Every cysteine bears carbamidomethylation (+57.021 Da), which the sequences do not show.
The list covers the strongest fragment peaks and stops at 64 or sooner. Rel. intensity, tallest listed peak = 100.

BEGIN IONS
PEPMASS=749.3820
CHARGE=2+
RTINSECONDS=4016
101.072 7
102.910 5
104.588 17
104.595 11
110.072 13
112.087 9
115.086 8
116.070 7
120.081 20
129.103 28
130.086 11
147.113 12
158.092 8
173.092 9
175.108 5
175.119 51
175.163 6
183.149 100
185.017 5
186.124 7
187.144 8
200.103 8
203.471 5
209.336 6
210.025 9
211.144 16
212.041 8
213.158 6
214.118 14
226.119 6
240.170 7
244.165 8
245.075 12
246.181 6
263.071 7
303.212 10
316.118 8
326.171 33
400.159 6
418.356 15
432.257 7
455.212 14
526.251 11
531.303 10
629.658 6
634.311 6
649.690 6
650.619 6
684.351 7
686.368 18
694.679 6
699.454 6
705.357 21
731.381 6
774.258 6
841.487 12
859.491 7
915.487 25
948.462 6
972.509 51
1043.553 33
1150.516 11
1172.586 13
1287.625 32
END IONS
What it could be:
#1 PIDEAGPIASDEKR (99%)
Modified residues: none
Monoisotopic mass: 1496.7471 Da
Precursor mass error: +1.6 ppm
Bond coverage: 10 of 13
Protein match: ATP synthase subunit beta (atpD, Q7WEM9)
Location: 100-113
Observed mass: 1496.749 Da
Order taken from the database: P1-I2, P7-I8, S10-D11
Annotated peaks: a2 (183.15), y9 (972.51), y1 (175.12), b3 (326.17), y10 (1043.55), y12 (1287.63), y8 (915.49), y6 (705.36), b2 (211.14), b4 (455.21), y11 (1172.59), int. DE (245.08), b5 (526.25), y2 (303.21), imm. R-NH3 (112.09), y1-NH3 (158.09), y3 (432.26), y5 (634.31), int. AGP (226.12)

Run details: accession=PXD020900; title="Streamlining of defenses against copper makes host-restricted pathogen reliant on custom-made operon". Source species: Bordetella bronchiseptica. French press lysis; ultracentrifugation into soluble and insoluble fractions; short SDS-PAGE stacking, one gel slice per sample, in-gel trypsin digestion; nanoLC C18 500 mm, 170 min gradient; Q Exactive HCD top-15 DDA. The sample: material: cells; medium: Stainer-Scholte medium. Peptides were produced with trypsin as the protease. MS used: Q Exactive.